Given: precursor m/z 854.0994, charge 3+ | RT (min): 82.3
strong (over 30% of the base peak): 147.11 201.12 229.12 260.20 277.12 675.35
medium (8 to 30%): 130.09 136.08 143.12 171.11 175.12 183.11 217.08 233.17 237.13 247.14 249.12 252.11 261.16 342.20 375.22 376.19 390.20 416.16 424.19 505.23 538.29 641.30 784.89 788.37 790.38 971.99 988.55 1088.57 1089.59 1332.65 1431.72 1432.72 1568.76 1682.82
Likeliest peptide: LDIFEFLNHVEDGLKDHYDIK
Est. probability: 99%
PTMs: none | Theoretical neutral mass: 2559.2646 Da | Intensity explained: 88% | Bonds covered: 14 of 20 | Protein match: Cullin-associated NEDD8-dissociated protein 1 (CAND1, Q86VP6) | Organism: Homo sapiens | Measured neutral mass: 2559.276 Da
Identified fragments:
229.12,b2
201.12,a2
277.12,int(FE)
147.11,y1
260.20,y2
675.35,y5
342.20,b3
233.17,int(IF-CO)
1332.65,y11
143.12,int(GL-CO)
249.12,int(FE-CO)
1088.57,y9
261.16,int(IF)
1432.72,y12 iso1
171.11,int(GL)
252.11,int(NH)
1431.72,y12
538.29,y4
790.38,y6
424.19,int(FEF)
416.16,int(DHY)
136.08,Imm-Y
375.22,y3
505.23,int(DIFE)
130.09,y1-NH3
784.89,y13++
1568.76,y13
1682.82,y14
376.19,int(DIF)
971.99,y16++
390.20,int(IFE)
237.13,int(HV)

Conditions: The sample comes from Homo sapiens. Sample conditions: clinical group: histologically normal; time: fetal; material: gut; extract: SDS-PAGE gel protein fractionation; method: gel fractionation, LTQ Orbitrap Velos; fraction: 05. Protease used: trypsin. Ion dissociation was performed by HCD.